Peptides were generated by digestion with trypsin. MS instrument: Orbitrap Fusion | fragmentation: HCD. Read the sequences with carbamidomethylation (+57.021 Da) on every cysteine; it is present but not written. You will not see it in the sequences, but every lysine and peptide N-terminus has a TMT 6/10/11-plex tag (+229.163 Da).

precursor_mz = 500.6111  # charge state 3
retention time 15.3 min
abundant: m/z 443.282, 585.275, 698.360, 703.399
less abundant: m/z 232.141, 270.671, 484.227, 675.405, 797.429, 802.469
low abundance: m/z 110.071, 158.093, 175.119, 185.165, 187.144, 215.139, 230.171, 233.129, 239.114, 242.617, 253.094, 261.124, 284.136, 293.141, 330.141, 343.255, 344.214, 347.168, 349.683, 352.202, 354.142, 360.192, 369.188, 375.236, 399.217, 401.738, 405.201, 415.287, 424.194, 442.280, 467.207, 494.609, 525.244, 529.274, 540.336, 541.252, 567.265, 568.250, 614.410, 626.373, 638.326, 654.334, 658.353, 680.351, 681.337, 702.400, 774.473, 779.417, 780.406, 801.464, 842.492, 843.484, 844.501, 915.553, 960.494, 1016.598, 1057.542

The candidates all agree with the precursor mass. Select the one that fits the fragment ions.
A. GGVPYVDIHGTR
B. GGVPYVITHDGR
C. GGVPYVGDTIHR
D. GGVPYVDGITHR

GGVPYVITHDGR, listed as B.

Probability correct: 0.99
Peak assignments:
immonium H: 110.071
y1-17: 158.093
y1: 175.119
internal IT-28: 187.144
internal IT: 215.139
tag ion: 230.171
y2: 232.141
internal PY-28: 233.129
internal TH: 239.114
y4^2: 242.617
internal HD: 253.094
internal PY: 261.124
y5-18^2: 284.136
y5^2: 293.141
y3-17: 330.141
b2: 344.214
y3: 347.168
y6^2: 349.683
internal THD: 354.142
internal VPY: 360.192
y7^2: 399.217
a3: 415.287
b3: 443.282
y4: 484.227
parent-18^3: 494.609
y9^2: 529.274
b4: 540.336
y5-18: 567.265
y5-17: 568.250
y5: 585.275
a5: 675.405
y6-18: 680.351
y6-17: 681.337
y6: 698.360
b5: 703.399
a6: 774.473
y7-18: 779.417
y7-17: 780.406
y7: 797.429
b6: 802.469
b7: 915.553
y8: 960.494
b8: 1016.598
y9: 1057.542